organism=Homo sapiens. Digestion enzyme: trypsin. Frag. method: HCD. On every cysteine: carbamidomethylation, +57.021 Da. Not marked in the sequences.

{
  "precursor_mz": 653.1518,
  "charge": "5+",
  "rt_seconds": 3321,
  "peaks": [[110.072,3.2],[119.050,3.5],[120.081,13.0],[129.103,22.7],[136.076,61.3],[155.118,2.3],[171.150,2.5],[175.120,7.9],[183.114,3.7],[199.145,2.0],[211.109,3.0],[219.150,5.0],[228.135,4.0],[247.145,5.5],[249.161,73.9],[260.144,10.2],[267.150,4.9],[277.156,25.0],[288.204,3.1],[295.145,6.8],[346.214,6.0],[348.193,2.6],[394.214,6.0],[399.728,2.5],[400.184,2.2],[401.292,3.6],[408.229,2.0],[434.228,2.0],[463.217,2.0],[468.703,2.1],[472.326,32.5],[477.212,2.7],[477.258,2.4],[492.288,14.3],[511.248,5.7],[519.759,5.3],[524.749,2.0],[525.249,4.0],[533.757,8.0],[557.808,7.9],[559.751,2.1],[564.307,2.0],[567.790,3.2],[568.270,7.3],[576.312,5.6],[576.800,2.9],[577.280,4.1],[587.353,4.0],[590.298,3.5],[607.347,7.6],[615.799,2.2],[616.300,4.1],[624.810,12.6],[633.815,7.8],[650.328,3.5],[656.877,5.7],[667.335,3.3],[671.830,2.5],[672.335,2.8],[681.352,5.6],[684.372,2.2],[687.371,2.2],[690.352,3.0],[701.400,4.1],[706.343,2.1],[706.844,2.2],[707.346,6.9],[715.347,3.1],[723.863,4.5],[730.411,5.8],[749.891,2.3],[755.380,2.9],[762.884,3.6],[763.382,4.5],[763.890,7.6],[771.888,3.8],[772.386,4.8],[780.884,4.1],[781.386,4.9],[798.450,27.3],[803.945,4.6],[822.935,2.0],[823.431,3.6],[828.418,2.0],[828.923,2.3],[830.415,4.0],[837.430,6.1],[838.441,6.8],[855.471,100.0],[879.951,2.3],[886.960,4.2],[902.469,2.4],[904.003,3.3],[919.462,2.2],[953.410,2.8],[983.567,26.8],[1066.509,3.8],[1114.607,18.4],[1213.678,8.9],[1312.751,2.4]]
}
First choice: IYLNGDGTGRGTHLSLFFVVMKGPNDALLR, 99%
Elemental formula: C147H233N41O41S; Precursor error: +3.0 ppm; Share of listed intensity explained: 73%; Protein: TNF receptor-associated factor 2 (TRAF2, Q12933); Position in protein: 394-423; Protein's organism: Homo sapiens; Observed mass: 3260.723 Da; Residues the ladder does not order: I1-Y2, L3-H13
Peak assignments:
ion	m/z
immonium H	110.072
immonium F	120.081
immonium Y	136.076
int. VV-CO	171.150
y(1)	175.120
int. VV	199.145
int. FV-CO	219.150
int. LN	228.135
int. FV	247.145
a(2)	249.161
int. MK	260.144
int. FF-CO	267.150
b(2)	277.156
y(2)	288.204
int. FF	295.145
int. FVV	346.214
int. SLF	348.193
int. FFV	394.214
y(7)²⁺	399.728
int. LNGD	400.184
y(3)	401.292
int. LFF	408.229
y(4)	472.326
int. FVVM	477.258
y(9)²⁺	492.288
y(10)²⁺	557.808
y(5)	587.353
y(11)²⁺	607.347
y(12)²⁺	656.877
b(13)²⁺	671.830
b(13)²⁺ M+1	672.335
y(6)-NH3	684.372
y(6)	701.400
b(7)-H2O	715.347
y(13)²⁺	730.411
b(15)-H2O²⁺	762.884
b(15)-NH3²⁺	763.382
b(15)-NH3²⁺ M+1	763.890
b(15)²⁺	771.888
b(15)²⁺ M+1	772.386
y(7)	798.450
y(14)²⁺	803.945
y(8)-NH3	838.441
y(8)	855.471
y(16)²⁺	904.003
y(9)	983.567
y(10)	1114.607
y(11)	1213.678
y(12)	1312.751